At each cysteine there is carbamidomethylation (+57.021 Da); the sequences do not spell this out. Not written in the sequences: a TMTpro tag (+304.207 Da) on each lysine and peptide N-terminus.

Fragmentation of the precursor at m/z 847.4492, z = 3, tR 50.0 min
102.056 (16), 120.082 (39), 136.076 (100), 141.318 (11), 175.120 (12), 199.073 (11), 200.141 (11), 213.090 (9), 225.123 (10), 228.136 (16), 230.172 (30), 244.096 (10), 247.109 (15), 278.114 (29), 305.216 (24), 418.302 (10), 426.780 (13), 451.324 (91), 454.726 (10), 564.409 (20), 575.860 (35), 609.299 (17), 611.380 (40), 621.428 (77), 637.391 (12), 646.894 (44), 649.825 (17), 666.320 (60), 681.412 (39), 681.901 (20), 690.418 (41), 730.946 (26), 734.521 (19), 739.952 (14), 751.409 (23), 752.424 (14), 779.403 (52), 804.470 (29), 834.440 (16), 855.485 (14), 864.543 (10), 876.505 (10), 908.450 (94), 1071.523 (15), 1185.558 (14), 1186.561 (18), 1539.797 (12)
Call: GSCGLEYNLDYTELGLK (high, 99%)
Molecular formula: C100[13C]14H180N22[15N]4O36S
Calculated monoisotopic mass: 2539.3125 Da
Mass error: +5.2 ppm
Share of listed intensity explained: 55%
Cleavages seen: 10 of 16
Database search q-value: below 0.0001
Protein match: Store-operated calcium entry-associated regulatory factor (Saraf, Q8R3Q0)
Protein positions: 129-145
Protein's organism: Mus musculus
Neutral mass: 2539.326 Da
Residues the ladder does not order: G1-C3, L9-E13
Labelled peaks: 102.06 -> imm(E); 136.08 -> imm(Y); 200.14 -> int(NL-CO); 228.14 -> int(NL); 278.11 -> int(YN); 305.22 -> intact tag; 451.32 -> y1; 564.41 -> y2; 609.30 -> b3; 621.43 -> y3; 666.32 -> b4; 734.52 -> y4; 751.41 -> a5; 779.40 -> b5; 908.45 -> b6; 1071.52 -> b7; 1185.56 -> b8; 1186.56 -> b8 isotope

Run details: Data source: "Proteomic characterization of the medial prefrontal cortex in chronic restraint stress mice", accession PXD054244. The specimen is from Mus musculus. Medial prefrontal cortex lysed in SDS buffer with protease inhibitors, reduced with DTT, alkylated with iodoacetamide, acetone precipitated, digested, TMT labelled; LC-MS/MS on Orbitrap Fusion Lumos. The proteins underwent trypsin digestion. Spectrometer: Orbitrap Fusion Lumos.